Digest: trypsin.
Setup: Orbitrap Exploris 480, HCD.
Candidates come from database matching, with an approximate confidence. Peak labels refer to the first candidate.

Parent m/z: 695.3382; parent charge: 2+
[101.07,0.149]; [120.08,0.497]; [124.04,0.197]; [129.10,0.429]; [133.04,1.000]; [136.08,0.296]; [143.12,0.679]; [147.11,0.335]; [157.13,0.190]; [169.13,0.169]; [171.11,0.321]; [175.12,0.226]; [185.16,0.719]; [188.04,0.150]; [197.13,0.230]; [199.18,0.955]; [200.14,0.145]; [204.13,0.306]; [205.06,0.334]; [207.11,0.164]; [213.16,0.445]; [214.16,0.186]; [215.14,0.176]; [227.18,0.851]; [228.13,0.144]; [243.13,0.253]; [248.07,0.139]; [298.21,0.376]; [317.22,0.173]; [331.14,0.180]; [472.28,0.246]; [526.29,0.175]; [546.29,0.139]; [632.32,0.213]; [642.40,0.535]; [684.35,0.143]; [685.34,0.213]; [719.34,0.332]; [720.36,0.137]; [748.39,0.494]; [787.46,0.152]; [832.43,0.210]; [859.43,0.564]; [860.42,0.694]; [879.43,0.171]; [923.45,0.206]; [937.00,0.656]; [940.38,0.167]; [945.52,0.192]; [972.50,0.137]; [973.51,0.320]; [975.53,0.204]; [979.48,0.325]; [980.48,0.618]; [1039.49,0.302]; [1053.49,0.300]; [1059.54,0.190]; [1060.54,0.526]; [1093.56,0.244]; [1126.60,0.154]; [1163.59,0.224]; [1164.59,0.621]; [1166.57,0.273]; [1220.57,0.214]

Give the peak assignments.
147.11 [y1] | 204.13 [y2] | 317.22 [y3] | 859.43 [y7] | 972.50 [y8] | 1059.54 [y9] | 171.11 [b2] | 331.14 [b3] | 129.10 [y1-H2O] | 143.12 [a2] | 133.04 [imm. C(cam)] | 136.08 [imm. Y]

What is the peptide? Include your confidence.
GLC[Carbamidomethyl]SIYDTYLGK, firm